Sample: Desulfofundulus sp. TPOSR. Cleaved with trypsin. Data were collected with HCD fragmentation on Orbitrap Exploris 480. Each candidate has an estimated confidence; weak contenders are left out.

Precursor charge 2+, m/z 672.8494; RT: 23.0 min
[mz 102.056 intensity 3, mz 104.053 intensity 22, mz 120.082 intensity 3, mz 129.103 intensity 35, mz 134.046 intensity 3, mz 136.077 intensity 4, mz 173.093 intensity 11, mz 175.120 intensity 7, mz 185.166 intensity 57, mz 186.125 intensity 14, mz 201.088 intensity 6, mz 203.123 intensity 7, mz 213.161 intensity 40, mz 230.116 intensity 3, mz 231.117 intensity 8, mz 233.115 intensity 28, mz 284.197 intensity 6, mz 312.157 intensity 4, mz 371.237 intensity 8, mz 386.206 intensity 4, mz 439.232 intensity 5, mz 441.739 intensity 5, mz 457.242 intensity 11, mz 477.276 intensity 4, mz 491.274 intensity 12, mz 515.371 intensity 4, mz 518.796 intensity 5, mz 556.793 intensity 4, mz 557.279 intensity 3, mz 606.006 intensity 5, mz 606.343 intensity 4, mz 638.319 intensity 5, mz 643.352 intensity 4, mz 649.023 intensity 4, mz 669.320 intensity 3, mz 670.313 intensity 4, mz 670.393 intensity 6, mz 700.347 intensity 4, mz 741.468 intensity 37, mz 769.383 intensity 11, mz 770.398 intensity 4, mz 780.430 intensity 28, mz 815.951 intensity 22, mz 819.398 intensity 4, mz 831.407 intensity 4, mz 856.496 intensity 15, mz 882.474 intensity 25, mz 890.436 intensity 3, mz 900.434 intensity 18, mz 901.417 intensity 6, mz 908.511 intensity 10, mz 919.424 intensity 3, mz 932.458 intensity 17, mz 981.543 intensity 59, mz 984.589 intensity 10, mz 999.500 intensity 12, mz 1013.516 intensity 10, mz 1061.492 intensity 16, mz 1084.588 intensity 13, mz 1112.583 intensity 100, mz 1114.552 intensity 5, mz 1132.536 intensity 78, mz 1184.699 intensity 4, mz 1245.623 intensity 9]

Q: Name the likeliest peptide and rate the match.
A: VLAETRPDVMVD, probability 99%

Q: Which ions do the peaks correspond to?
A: 102.06 imm E, 104.05 imm M, 134.05 y_1, 173.09 int AE-CO, 185.17 a_2, 201.09 int AE, 203.12 int VM-CO, 213.16 b_2, 231.12 int VM, 233.12 y_2, 284.20 b_3, 312.16 int PDV, 441.74 b_8(2+), 491.27 b_9(2+), 556.79 b_10(2+), 670.39 b_6, 831.41 y_7, 882.47 b_8, 932.46 y_8, 981.54 b_9, 1061.49 y_9, 1084.59 a_10, 1112.58 b_10, 1132.54 y_10, 1245.62 y_11

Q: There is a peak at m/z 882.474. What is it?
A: The ion observed at m/z 882.474 is b_8. It represents the first 8 residues (VLAETRPD), charge 1+.